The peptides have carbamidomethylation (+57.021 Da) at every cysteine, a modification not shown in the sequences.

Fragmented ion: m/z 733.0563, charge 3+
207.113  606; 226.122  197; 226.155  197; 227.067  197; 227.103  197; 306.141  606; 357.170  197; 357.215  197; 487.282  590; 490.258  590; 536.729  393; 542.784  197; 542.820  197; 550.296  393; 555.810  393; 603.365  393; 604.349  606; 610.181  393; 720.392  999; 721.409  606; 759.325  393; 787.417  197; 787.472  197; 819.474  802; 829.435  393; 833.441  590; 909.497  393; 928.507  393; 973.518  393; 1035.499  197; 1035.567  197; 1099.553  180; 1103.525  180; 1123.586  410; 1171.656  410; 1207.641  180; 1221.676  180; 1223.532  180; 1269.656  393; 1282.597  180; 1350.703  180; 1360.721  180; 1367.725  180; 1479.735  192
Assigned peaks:
mz,ion
550.296,y4
720.392,y6
819.474,y7
1035.567,y9
1269.656,y11
833.441,y15++
306.141,b3
829.435,b8
928.507,b9
1350.703,y12-H2O
1479.735,y13-H2O
973.518,y18-NH3++
207.113,a2
227.103,internal-PE
Best match: AYALLAPEVFSSEVGLDLFR
Reliability: strong, 90%
Molecular formula: C103H157N23O30 | Precursor error: +0.2 ppm | Matched intensity: 41% | Backbone bonds with an ion: 8 of 19 | Order not shown by the fragments: A1-A3, A6-E8, F10-S11, S12-E13, G15-L16, D17-R20

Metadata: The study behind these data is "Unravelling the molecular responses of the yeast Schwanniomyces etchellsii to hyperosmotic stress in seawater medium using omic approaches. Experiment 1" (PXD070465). Sample details: organism: Schwanniomyces etchellsii; strain: CECT 11406; material: yeast cells. Peptides were generated by digestion with trypsin. Which instrument? TripleTOF 6600+.